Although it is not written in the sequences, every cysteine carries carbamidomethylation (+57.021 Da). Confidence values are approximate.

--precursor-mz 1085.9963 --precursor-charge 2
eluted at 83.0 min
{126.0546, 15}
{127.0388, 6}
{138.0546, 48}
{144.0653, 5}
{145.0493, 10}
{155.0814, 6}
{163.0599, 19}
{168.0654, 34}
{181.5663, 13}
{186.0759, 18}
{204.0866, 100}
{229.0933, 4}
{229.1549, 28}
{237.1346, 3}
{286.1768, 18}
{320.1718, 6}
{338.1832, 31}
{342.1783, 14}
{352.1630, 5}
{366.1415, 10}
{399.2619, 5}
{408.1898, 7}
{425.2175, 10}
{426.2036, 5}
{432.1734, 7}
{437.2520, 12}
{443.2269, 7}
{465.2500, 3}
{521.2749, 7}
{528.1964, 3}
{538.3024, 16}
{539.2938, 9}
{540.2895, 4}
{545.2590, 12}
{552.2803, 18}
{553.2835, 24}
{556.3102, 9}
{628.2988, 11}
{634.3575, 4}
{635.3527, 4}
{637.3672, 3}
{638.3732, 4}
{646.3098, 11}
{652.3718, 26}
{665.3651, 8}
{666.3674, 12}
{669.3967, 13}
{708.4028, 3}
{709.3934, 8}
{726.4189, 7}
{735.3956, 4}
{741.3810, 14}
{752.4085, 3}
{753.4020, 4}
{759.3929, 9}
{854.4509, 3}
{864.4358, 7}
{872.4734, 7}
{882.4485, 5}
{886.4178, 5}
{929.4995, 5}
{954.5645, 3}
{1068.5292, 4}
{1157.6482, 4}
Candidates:
- NN(+1216.42)ITIIGPL 0.90
Modified residues: an N-glycan of composition HexNAc2Hex5 on N2 | Molecular formula: C89H151N13O48 | Intensity explained: 54% | Bonds covered: 6 of 8 | Protein's organism: Homo sapiens | Precursor neutral mass: 2169.978 Da | Order not fixed by the main ion series: P8-L9
Ions assigned: y_2 at 229.1549; y_3 at 286.1768; y_4 at 399.2619; b_2 at 229.0933; b_3 at 342.1783; b_4 at 443.2269; b_5 at 556.3102; b_6 at 669.3967; b_7 at 726.4189; b_4-H2O at 425.2175; b_4-NH3 at 426.2036; b_5-H2O at 538.3024; b_6-NH3 at 652.3718; b_7-H2O at 708.4028; b_7-NH3 at 709.3934; ox HexNAc fragment at 138.0546; ox HexNAc fragment at 144.0653; ox HexNAc-2H2O at 168.0654; ox HexNAc-H2O at 186.0759; ox HexNAc at 204.0866; ox HexHexNAc at 366.1415; ox Hex2HexNAc at 528.1964; Y0 at 954.5645; Y1 at 1157.6482; int. GP at 155.0814

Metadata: Material from Homo sapiens was analysed. Proteins were subjected to digestion with chymotrypsin. Measured on Orbitrap Eclipse (HCD).